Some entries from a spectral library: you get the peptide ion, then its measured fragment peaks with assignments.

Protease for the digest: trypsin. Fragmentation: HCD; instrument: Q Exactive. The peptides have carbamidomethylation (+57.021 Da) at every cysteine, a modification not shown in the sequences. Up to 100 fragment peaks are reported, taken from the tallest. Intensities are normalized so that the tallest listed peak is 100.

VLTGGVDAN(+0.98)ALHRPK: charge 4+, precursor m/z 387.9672
110.072 ... 41 (imm. H)
120.081 ... 22
129.103 ... 66 (y1-H2O)
130.086 ... 16 (y1-NH3)
131.081 ... 14 (internal TG-CO)
133.044 ... 5
136.076 ... 41
141.066 ... 18 (internal TG-H2O)
143.118 ... 20
147.113 ... 29 (y1)
157.096 ... 6 (internal GV)
157.134 ... 17 (internal AL-CO)
158.093 ... 4
159.077 ... 100 (internal TG)
175.119 ... 71
185.129 ... 7 (internal AL)
185.165 ... 53 (a2)
186.123 ... 5
187.071 ... 36 (internal DA)
187.108 ... 16
187.144 ... 6 (internal LT-CO)
201.123 ... 5
213.159 ... 33 (b2)
214.119 ... 16 (internal GGV)
215.139 ... 15 (internal LT)
216.098 ... 36 (internal TGG)
226.154 ... 5 (y2-H2O)
239.113 ... 6
242.186 ... 5
244.166 ... 30 (y2)
249.159 ... 8
257.163 ... 7
269.164 ... 46 (y4^2)
272.167 ... 6
277.139 ... 6
287.171 ... 39
294.170 ... 7 (internal HR)
296.161 ... 14
297.153 ... 12
302.097 ... 5 (internal DAN(+0.98))
304.714 ... 21
307.674 ... 6
315.168 ... 44 (internal TGGV)
325.708 ... 35 (y5^2)
329.182 ... 8 (internal LTGG)
361.228 ... 51 (y6^2)
365.222 ... 5
373.133 ... 5 (internal DAN(+0.98)A)
378.685 ... 13
382.245 ... 6
383.234 ... 15
400.263 ... 60 (y3)
407.252 ... 8 (internal LHR)
409.229 ... 7
409.740 ... 7
410.237 ... 42 (b5-H2O)
418.740 ... 90 (y7^2)
419.750 ... 5
428.251 ... 36 (b5)
454.260 ... 39 (y8^2)
502.767 ... 8 (y9-H2O^2)
503.272 ... 8 (y9-H2O^2+i)
511.771 ... 38 (y9^2)
512.768 ... 5
517.291 ... 18
520.297 ... 5 (y4-NH3)
522.314 ... 6
537.326 ... 75 (y4)
543.329 ... 8
591.311 ... 15
593.349 ... 8
614.343 ... 13
650.412 ... 52 (y5)
713.434 ... 6
721.445 ... 31 (y6)
779.382 ... 5
818.489 ... 5
819.460 ... 5
836.481 ... 33 (y7)
How sure: 0.99